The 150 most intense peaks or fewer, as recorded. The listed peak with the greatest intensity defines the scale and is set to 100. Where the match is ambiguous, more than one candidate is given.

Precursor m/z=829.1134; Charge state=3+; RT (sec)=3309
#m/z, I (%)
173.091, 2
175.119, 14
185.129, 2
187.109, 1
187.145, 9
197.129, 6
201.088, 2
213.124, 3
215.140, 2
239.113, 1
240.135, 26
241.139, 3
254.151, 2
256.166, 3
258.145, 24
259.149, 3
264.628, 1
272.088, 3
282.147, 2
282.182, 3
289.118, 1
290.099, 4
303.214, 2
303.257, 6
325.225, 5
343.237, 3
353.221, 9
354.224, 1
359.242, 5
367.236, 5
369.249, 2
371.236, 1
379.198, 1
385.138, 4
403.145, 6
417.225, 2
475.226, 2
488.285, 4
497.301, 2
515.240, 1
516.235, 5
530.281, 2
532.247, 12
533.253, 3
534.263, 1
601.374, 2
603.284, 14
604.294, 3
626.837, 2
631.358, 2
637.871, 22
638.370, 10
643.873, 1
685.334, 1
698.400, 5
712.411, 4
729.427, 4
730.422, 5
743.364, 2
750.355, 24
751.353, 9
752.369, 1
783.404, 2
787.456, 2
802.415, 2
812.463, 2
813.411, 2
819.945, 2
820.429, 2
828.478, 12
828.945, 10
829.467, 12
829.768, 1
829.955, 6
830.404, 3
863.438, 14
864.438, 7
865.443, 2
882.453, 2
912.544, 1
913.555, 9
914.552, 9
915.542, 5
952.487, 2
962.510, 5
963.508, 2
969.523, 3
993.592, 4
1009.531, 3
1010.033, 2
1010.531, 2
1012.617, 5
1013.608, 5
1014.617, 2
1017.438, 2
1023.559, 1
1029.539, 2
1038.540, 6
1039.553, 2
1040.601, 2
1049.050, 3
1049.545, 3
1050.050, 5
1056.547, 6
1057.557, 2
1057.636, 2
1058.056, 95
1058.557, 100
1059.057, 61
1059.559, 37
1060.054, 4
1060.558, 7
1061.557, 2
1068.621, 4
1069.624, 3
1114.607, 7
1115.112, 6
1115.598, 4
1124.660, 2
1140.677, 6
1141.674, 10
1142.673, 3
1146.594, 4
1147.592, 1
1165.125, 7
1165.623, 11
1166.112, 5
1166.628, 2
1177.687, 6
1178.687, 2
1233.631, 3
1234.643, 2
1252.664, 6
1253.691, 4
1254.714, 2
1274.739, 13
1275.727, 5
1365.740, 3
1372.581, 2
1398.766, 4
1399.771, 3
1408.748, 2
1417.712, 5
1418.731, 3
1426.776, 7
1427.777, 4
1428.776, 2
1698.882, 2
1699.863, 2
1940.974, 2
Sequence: GVTIPYRPK(+56.03)PSSSPVIFAGGQDR (confidence 90%)
Modifications: propionylation on K9
Molecular formula: C112H177N31O33
Monoisotopic mass: 2484.3125 Da
Precursor mass error: +2.4 ppm
Share of listed intensity explained: 62%
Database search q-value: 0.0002
Measured neutral mass: 2484.318 Da
Stretches of unproven order: G1-V2, Y6-R7, P8-K9, P10-S11, G20-D22
Fragment ions:
175.119 y1
187.145 int. TI-CO
197.129 int. PV
215.140 int. TI
240.135 b3-H2O
241.139 b3-H2O+i
258.145 b3
259.149 b3+i
282.182 int. PK(+56.03)
343.237 a4
353.221 b4-H2O
354.224 b4-H2O+i
371.236 b4
417.225 int. PYR
475.226 y4
530.281 y10²⁺
532.247 y5
533.253 y5+i
603.284 y6
698.400 int. PYRPK(+56.03)
750.355 y7
751.353 y7+i
787.456 b7
863.438 y8
864.438 y8+i
865.443 y8+2i
962.510 y9
963.508 y9+i
1009.531 y18²⁺
1010.033 y18²⁺+i
1010.531 y18²⁺+2i
1049.050 y19-H2O²⁺
1049.545 y19-H2O²⁺+i
1050.050 y19-H2O²⁺+2i
1058.056 y19²⁺
1058.557 y19²⁺+i
1059.057 y19²⁺+2i
1059.559 y19²⁺+3i
1068.621 b9
1069.624 b9+i
1114.607 y20²⁺
1115.112 y20²⁺+i
1146.594 y11
1147.592 y11+i
1165.125 y21²⁺
1165.623 y21²⁺+i
1233.631 y12
1234.643 y12+i
1408.748 b13-H2O
1417.712 y14
1426.776 b13
1427.777 b13+i
1428.776 b13+2i
1698.882 y16

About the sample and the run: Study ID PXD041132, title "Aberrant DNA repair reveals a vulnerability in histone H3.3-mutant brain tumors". The sample originates from Homo sapiens. Conditions of this sample: strain: U2OS; material: cells (histone gel bands from total extract). Protein digestion was performed with trypsin. Measured on Q Exactive HF (HCD).